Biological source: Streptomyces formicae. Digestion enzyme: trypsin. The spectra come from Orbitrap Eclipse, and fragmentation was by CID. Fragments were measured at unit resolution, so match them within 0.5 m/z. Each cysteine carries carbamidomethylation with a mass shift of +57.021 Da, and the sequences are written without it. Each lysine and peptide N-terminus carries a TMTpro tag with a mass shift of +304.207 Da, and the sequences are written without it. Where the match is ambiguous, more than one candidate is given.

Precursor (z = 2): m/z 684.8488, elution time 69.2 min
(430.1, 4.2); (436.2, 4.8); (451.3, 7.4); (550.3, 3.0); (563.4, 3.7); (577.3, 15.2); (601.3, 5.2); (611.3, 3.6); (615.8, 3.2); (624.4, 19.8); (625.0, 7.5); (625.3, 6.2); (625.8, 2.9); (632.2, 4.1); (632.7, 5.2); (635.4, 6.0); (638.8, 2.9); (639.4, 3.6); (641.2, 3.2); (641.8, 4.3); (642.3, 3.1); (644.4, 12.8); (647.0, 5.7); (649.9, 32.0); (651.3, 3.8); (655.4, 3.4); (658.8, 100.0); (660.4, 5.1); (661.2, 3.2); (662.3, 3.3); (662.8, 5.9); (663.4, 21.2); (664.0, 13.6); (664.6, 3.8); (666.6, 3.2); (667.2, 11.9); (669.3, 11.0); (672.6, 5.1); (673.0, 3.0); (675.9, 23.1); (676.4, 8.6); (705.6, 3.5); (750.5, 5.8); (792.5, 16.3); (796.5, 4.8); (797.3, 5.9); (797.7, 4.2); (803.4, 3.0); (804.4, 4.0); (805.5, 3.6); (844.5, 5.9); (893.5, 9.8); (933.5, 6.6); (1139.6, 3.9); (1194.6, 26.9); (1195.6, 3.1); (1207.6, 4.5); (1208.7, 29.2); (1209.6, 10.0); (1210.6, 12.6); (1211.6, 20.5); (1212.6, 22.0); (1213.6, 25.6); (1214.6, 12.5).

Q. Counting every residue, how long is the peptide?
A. Length: 8 residues.

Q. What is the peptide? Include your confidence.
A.
  MNIETWDR (98%)

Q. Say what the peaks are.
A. 577.3: y4; 933.5: y7; 550.3: b2; 663.4: b3; 792.5: b4; 893.5: b5; 1194.6: b7; 635.4: a3; 675.9: precursor-H2O++; 1195.6: b7 iso1